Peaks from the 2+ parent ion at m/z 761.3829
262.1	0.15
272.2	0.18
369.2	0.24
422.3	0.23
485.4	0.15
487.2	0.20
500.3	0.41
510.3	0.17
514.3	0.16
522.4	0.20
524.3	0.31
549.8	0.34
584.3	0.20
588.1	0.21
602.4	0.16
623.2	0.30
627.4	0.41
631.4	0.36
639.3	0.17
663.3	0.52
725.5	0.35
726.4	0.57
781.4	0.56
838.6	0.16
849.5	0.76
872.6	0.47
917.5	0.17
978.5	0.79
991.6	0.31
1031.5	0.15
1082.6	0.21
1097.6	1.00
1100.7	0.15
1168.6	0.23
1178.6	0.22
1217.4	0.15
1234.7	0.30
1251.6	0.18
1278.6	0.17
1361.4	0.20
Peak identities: 602.4 y5; 872.6 y9; 1097.6 y11; 262.1 b2; 522.4 b4; 849.5 b8; 1234.7 b12; 584.3 y5-H2O; 1031.5 b10-NH3
Peptide call: FNYPQAGAAQDAIR (near certain)
Mods: none; Formula: C67H100N20O21; Explained intensity: 28%; Bonds covered: 7 of 13; Residues the ladder does not order: F1-N2, A6-A8, Q10-A12, I13-R14

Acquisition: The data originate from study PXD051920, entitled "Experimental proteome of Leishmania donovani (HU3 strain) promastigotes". The sample was prepared from Leishmania donovani. Experimental condition: strain: HU3; material: promastigote cells; time: mid-logarithmic growth phase; medium: RPMI with 10% fetal bovine serum and hemin. Proteins were digested with trypsin. Acquisition instrument: LTQ Orbitrap Velos. Fragment m/z values are accurate only to about 0.5.